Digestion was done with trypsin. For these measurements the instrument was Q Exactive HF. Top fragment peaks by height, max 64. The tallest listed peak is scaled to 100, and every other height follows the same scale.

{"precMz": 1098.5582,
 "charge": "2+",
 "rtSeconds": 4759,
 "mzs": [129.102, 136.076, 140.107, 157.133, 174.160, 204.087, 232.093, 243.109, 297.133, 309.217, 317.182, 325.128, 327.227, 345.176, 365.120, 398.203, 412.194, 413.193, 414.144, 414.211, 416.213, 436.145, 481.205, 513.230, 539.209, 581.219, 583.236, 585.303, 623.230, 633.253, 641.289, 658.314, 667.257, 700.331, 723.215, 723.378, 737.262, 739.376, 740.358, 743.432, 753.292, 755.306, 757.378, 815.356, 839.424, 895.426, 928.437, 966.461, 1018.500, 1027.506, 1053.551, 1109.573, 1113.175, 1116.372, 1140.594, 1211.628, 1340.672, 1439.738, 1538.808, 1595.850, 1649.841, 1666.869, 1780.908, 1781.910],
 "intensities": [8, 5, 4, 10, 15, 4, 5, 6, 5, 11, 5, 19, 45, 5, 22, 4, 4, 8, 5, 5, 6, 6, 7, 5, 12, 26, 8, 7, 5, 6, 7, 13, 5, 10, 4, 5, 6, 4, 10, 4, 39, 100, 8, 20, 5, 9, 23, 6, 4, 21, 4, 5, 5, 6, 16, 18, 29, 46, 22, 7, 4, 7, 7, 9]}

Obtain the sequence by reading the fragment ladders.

The neutral mass of the precursor (m/z 1098.5582, 2+) is 2195.102 Da.

Stepping through the y ions from the C-terminus, beginning from water plus a proton (19.018):
y? 585.303: +566.285 = residues not identified by this step
y? 700.331: +115.028 = D
y? 815.356: +115.025 = D
y? 928.437: +113.081 = L/I
y? 1027.506: +99.069 = V
y? 1140.594: +113.088 = L/I
y? 1211.628: +71.034 = A
y? 1340.672: +129.044 = E
y? 1439.738: +99.066 = V
y? 1538.808: +99.070 = V
y? 1666.869: +128.061 = Q
y? 1780.908: +114.039 = N
What is left from the last y ion to MH+: 415.20 = residues not identified by this step

In the b series, reading runs from the N-terminus and begins at a proton (1.007):
b? 232.093: +231.086 = tentatively A + C(+57.02), order unknown
b? 345.176: +113.083 = L/I
b? 416.213: +71.037 = A
b? 658.314: +242.101 = tentatively N + Q, order unknown
b? 757.378: +99.064 = V

Together the steps give [231.086]LANQVVEALVLDD[566.285], with each open stretch written as its mass. L stands for leucine or isoleucine, which have the same mass.

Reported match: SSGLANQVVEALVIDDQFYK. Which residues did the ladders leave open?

The gap of 231.086 is SSG, calculated 231.086.
The gap of 566.285 is QFYK, calculated 566.285.
Whole peptide: calculated 2195.111 Da, measured 2195.102.

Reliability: 99%
Peak labels:
585.303,y4
700.331,y5
815.356,y6
928.437,y7
1027.506,y8
1140.594,y9
1211.628,y10
1340.672,y11
1439.738,y12
1538.808,y13
1666.869,y14
1780.908,y15
232.093,b3
345.176,b4
416.213,b5
658.314,b7
757.378,b8
129.102,y1-H2O
1649.841,y14-NH3
398.203,b5-H2O
513.230,b6-NH3
641.289,b7-NH3
739.376,b8-H2O
740.358,b8-NH3
839.424,b9-NH3
317.182,a4
136.076,imm Y
1781.910,y15 M+1